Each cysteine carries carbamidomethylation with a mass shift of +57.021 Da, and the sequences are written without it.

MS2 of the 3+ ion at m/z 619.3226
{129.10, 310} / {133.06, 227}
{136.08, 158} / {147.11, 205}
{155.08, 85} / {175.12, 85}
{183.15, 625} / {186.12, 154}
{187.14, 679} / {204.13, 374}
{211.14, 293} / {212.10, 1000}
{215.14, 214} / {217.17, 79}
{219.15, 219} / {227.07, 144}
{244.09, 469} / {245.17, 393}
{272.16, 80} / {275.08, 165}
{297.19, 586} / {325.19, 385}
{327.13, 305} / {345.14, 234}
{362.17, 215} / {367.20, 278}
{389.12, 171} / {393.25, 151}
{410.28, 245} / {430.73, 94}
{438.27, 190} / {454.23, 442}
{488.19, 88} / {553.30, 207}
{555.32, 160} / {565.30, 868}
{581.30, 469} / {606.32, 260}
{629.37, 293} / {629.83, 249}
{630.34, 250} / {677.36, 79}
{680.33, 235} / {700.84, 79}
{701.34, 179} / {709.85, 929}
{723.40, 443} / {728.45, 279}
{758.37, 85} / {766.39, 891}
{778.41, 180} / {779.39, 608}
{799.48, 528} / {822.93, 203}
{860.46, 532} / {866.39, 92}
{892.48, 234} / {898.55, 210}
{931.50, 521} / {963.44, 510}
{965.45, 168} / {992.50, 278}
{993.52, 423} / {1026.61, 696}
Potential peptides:
1. GGPLLCNNVAHGIVSYGK | high
Modified residues: only the fixed ones; Chemical formula: C81H130N24O24S; Intensity explained: 46%; Protein match: Cathepsin G (CTSG, P08311); Protein positions: 202-219; Taxon: Homo sapiens; Precursor neutral mass: 1854.946 Da; Residues the ladder does not order: N7-V9, G12-I13
Annotated peaks:
129.10 y1-H2O
136.08 immonium Y
147.11 y1
186.12 y2-H2O
204.13 y2
212.10 b3
297.19 a4
325.19 b4
367.20 y3
389.12 int(CNN)
410.28 a5
430.73 y8²⁺
438.27 b5
454.23 y4
488.19 int(CNNV)
553.30 y5
581.30 y16³⁺
629.83 y12²⁺
700.84 y13-H2O²⁺
701.34 y13-NH3²⁺
709.85 y13²⁺
723.40 y7
766.39 y14²⁺
822.93 y15²⁺
860.46 y8
931.50 y9
Another precursor seems to contribute: DQTIVDPFSSK (2+), giving b2 244.09, b3 345.14, y5 565.30, y6 680.33, y7 779.39, y8 892.48, y9 993.52

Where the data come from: Sampled organism(s): Homo sapiens. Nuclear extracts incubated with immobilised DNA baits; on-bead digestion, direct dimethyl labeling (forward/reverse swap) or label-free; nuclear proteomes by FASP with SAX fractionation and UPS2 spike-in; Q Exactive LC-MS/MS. Recorded for this sample: material: peripheral blood mononuclear cell nuclear extract; treatment: none (nuclear proteome); extract: nuclear extract, FASP digest; method: label-free, SAX fractionation; fraction: SAX pH 11. Note that fragmentation was by HCD.